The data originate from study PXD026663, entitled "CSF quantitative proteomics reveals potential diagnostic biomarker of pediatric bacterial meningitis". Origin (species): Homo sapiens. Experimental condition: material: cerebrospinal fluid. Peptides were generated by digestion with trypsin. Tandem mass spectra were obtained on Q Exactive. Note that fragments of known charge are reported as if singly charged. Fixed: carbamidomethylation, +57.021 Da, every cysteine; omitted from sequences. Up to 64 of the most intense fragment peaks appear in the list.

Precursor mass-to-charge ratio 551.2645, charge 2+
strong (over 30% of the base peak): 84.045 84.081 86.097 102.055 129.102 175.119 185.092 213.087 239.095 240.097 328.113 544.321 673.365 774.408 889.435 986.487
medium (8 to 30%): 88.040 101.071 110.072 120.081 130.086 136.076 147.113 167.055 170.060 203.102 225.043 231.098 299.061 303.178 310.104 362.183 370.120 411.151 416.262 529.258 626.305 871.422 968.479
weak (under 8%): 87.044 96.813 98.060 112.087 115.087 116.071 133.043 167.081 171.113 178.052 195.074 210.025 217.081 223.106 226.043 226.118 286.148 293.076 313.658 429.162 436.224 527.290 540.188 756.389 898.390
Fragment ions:
175.119 → y1 +R
303.178 → y2 +Q
416.262 → y3 +L
544.321 → y4 +Q
673.365 → y5 +E
774.408 → y6 +T
889.435 → y7 +D
986.487 → y8 +P
213.087 → b2 +DP
328.113 → b3 +D
429.162 → b4 +T
286.148 → y2-NH3
527.290 → y4-NH3
871.422 → y7-H2O
968.479 → y8-H2O
195.074 → b2-H2O
310.104 → b3-H2O
411.151 → b4-H2O
540.188 → b5-H2O
88.040 → a1
185.092 → a2
203.102 → int(TE-CO)
217.081 → int(DT)
231.098 → int(TE)
84.045 → immonium E-H2O
86.097 → immonium L/I
101.071 → immonium Q
102.055 → immonium E
112.087 → immonium R-NH3
ID: DPDTEQLQR
Assignment confidence: 99%
Mods: none | Formula: C44H72N14O19 | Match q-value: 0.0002 | Order not shown by the fragments: none